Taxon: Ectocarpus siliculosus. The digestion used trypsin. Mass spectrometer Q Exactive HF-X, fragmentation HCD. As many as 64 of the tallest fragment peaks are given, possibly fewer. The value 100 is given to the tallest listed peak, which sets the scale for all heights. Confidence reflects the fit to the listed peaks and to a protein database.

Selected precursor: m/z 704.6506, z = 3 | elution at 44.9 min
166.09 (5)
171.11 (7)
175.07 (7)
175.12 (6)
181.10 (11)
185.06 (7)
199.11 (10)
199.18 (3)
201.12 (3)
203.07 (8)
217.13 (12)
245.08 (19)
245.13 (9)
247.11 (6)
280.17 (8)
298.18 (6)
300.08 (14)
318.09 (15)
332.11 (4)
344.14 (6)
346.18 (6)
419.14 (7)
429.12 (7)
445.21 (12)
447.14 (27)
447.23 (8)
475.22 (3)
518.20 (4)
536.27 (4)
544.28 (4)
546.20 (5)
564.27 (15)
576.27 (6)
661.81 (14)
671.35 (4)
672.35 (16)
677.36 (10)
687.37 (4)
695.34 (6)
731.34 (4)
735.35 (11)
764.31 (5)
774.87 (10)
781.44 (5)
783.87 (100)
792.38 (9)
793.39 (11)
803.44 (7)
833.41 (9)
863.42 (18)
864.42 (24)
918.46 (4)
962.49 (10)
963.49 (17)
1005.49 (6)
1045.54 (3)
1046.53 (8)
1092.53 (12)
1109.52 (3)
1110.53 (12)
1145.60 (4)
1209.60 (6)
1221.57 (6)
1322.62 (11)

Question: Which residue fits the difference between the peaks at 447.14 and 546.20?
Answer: The gap equals 99.06 and corresponds to valine (V), which has a residue mass of 99.07.

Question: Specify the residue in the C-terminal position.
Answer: Arginine (R)

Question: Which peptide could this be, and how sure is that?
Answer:
- DSDEVPFTESSDVKESGQR: very strong

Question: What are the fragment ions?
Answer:
- 175.07: a2
- 175.12: y1
- 185.06: b2-18
- 203.07: b2
- 217.13: PF-28 internal
- 245.08: DE internal
- 245.13: PF internal
- 300.08: b3-18
- 318.09: b3
- 332.11: SDE internal
- 344.14: DEV internal
- 346.18: PFT internal
- 419.14: a4
- 429.12: b4-18
- 447.14: b4
- 475.22: PFTE internal
- 546.20: b5
- 576.27: y5
- 661.81: y12^2+
- 735.35: y13^2+
- 774.87: y14-18^2+
- 783.87: y14^2+
- 803.44: y7
- 833.41: y15^2+
- 918.46: y8
- 1005.49: y9
- 1092.53: y10
- 1221.57: y11
- 1322.62: y12
Likely also present: PTVM(+15.99)VADIGGTSSR (2+), giving b2 199.11, b3 298.18, b4 445.21, b5 544.28, y6 564.27, y7 677.36, y8 792.38, y9 863.42, y10 962.49, y11 1109.52